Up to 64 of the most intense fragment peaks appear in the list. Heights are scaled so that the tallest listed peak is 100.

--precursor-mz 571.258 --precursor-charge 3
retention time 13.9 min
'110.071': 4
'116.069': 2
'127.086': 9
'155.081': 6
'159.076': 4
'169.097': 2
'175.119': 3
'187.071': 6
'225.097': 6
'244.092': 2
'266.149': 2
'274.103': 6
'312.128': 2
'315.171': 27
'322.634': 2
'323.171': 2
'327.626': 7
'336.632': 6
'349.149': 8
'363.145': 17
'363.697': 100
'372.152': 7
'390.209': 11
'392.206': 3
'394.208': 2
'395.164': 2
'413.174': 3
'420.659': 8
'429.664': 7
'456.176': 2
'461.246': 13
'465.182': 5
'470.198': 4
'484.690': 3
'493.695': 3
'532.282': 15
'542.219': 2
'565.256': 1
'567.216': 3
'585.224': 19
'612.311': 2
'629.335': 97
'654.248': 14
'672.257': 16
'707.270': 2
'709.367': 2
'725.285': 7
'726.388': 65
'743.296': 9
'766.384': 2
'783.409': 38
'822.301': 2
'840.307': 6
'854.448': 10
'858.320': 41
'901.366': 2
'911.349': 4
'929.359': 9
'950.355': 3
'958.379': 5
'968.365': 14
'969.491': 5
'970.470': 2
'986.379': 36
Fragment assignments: 110.071 [imm H], 127.086 [GP-CO internal], 155.081 [GP internal], 159.076 [TG internal], 169.097 [PA internal], 175.119 [y1], 187.071 [AD internal], 225.097 [b2], 244.092 [DAG internal], 266.149 [PPA internal], 274.103 [TGD internal], 312.128 [b3], 315.171 [y7(2+)], 323.171 [AGPP internal], 327.626 [b7-H2O(2+)], 336.632 [b7(2+)], 363.145 [b8-H2O(2+)], 363.697 [y8(2+)], 372.152 [b8(2+)], 390.209 [y4], 392.206 [y9(2+)], 394.208 [PPAAG internal], 395.164 [b4-H2O], 413.174 [b4], 420.659 [b9-H2O(2+)], 429.664 [b9(2+)], 456.176 [b10-H2O(2+)], 461.246 [y5], 465.182 [b10(2+)], 470.198 [b5], 484.690 [b11-H2O(2+)], 493.695 [b11(2+)], 532.282 [y6], 542.219 [b12(2+)], 565.256 [parent-H2O(3+)], 567.216 [b6-H2O], 585.224 [b6], 612.311 [y7-NH3], 629.335 [y7], 654.248 [b7-H2O], 672.257 [b7], 709.367 [y8-NH3], 725.285 [b8-H2O], 726.388 [y8], 743.296 [b8], 766.384 [y9-NH3], 783.409 [y9], 840.307 [b9-H2O], 854.448 [y10], 858.320 [b9], 901.366 [a10], 911.349 [b10-H2O], 929.359 [b10], 958.379 [a11], 968.365 [b11-H2O], 986.379 [b11]
Suggested sequence: HSSTGDSADAGPPAAGSAR
Confidence: 99%
Modified residues: none
Monoisotopic mass: 1710.7558 Da
Bonds covered: 15 of 18
Observed mass: 1710.752 Da

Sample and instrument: Fragmentation | HCD. These are synthetic peptides, not a digest.